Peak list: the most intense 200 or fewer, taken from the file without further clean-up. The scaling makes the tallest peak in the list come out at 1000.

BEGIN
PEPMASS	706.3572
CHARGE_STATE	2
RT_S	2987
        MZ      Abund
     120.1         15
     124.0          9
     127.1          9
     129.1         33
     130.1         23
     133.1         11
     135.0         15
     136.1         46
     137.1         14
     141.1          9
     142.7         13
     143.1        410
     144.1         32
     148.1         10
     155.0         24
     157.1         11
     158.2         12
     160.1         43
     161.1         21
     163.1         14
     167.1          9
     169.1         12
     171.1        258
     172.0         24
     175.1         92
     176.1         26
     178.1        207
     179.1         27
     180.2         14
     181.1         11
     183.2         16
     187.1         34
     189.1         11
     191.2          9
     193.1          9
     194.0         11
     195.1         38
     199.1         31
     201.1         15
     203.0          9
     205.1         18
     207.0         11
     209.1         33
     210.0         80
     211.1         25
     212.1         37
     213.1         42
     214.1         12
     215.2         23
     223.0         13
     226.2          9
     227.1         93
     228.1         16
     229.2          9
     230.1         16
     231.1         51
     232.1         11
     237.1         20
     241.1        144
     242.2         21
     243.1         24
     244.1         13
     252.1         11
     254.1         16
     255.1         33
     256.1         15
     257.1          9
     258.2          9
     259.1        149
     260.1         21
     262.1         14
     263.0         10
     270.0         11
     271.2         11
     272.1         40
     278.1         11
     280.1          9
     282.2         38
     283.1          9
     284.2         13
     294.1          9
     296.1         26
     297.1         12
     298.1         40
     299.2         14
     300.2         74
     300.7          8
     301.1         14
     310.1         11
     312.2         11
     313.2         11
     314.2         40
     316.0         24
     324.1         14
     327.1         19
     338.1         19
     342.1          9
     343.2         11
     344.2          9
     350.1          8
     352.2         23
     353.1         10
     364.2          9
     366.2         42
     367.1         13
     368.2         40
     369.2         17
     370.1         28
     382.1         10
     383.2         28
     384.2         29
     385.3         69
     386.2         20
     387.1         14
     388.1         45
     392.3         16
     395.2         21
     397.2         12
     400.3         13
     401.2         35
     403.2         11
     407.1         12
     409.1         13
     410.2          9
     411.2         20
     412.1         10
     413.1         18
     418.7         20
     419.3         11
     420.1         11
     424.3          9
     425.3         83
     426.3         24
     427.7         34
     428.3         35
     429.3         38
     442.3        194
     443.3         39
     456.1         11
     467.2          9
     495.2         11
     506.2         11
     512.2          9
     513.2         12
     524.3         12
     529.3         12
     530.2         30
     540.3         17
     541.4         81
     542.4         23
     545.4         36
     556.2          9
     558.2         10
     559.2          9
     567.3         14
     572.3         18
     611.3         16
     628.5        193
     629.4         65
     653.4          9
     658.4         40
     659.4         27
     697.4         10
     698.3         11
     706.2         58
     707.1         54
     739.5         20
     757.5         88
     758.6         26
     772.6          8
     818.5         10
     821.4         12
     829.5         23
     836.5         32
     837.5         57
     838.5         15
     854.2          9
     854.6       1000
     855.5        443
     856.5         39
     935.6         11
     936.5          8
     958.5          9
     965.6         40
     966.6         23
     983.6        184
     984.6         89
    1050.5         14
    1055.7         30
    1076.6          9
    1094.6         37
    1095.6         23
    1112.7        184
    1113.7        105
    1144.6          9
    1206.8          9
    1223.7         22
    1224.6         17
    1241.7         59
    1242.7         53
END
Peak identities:
- 175.1: y1
- 385.3: y3
- 442.3: y4
- 541.4: y5
- 628.5: y6
- 757.5: y7
- 854.6: y8
- 983.6: y9
- 1112.7: y10
- 1241.7: y11
- 171.1: b2
- 300.2: b3
- 429.3: b4
- 425.3: y4-NH3
- 739.5: y7-H2O
- 836.5: y8-H2O
- 837.5: y8-NH3
- 965.6: y9-H2O
- 1094.6: y10-H2O
- 1223.7: y11-H2O
- 282.2: b3-H2O
- 411.2: b4-H2O
- 143.1: a2
- 272.1: a3
- 401.2: a4
- 530.2: a5
- 386.2: y3 iso1
- 426.3: y4-NH3 iso1
- 443.3: y4 iso1
- 542.4: y5 iso1
- 629.4: y6 iso1
- 758.6: y7 iso1
- 838.5: y8-NH3 iso1
- 855.5: y8 iso1
- 984.6: y9 iso1
- 1113.7: y10 iso1
- 1224.6: y11-H2O iso1
- 1242.7: y11 iso1
Peptide candidates:
#1 GLEEEPESVGPLR - 98%
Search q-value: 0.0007
Neutral mass: 1410.700 Da
Specificity: one end was not made by the enzyme
Order not shown by the fragments: G1-L2, P11-L12

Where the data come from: The digesting enzyme was trypsin. These are HCD spectra. Fragment m/z values are accurate only to about 0.5.